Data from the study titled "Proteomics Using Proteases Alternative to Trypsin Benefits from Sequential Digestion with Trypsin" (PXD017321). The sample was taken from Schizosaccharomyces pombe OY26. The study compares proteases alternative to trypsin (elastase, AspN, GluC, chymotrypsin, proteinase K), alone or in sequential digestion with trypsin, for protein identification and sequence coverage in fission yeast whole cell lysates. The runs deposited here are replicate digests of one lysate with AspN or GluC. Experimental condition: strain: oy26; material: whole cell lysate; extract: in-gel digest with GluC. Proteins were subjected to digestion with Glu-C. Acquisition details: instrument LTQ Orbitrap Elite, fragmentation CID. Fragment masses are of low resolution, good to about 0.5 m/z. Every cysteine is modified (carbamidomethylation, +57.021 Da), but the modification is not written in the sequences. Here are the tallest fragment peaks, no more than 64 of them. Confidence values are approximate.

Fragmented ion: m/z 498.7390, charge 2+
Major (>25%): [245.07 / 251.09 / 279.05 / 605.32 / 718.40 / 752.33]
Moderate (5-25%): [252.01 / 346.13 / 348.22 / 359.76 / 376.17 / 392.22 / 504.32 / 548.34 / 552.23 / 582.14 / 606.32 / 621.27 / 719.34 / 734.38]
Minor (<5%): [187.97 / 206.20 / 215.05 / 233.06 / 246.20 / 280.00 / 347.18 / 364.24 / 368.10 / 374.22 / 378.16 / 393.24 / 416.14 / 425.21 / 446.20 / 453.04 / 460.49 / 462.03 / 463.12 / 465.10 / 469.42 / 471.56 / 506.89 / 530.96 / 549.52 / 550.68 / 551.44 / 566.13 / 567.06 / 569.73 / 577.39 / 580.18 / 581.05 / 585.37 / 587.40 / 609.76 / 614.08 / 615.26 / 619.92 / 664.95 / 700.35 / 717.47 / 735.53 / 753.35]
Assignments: {"y2": 245.07, "a2": 251.09, "b2": 279.05, "a3": 364.24, "b3-H2O": 374.22, "y3": 376.17, "b3": 392.22, "b3+i": 393.24, "y4": 504.32, "y5": 605.32, "y5+i": 606.32, "b5": 621.27, "y6-H2O": 700.35, "y6": 718.40, "y6+i": 719.34, "b6-H2O": 734.38, "b6-H2O+i": 735.53, "b6": 752.33, "b6+i": 753.35}
Interpretation: DYITKMPE
Assignment confidence: secure
Chemical formula: C44H69N9O15S
Calculated mass: 995.4634 Da
Precursor mass error: +0.1 ppm
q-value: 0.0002
Protein's organism: Schizosaccharomyces pombe
Measured neutral mass: 995.463 Da
Residues whose order the peaks leave open: D1-Y2, P7-E8